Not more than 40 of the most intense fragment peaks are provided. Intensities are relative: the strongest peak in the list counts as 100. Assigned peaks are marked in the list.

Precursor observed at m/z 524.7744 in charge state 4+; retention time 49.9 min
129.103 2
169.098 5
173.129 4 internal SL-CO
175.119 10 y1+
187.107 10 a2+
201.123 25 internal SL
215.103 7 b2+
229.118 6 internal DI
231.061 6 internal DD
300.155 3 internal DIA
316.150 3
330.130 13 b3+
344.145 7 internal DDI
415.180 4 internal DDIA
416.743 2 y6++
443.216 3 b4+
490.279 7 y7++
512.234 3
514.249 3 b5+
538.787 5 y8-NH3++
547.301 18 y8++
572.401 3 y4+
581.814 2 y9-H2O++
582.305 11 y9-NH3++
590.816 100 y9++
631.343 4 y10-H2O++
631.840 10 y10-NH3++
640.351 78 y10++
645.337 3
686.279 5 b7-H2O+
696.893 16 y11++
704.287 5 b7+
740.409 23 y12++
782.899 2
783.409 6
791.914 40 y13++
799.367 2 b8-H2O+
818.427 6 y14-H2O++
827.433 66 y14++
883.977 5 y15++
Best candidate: VDDIACSLVSNFMEKLRR
Reliability: very high, 99%
Formula: C89H150N26O28S2
Share of listed intensity explained: 95%
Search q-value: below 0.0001
Protein match: Formate acetyltransferase (Amuc_1543, B2ULH7)
Protein positions: 575-592
Observed mass: 2095.068 Da
Order taken from the database: V1-D2, M13-E14, K15-R17

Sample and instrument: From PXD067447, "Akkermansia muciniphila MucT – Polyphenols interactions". Sample origin: Akkermansia muciniphila ATCC BAA-835. Sample conditions: strain: MucT (ATCC BAA-835); material: cells; medium: basal medium; treatment: vehicle control; time: 12 h. Peptides were generated by digestion with trypsin. Mass spectrometer: Orbitrap Exploris 480. Fragmentation method: HCD.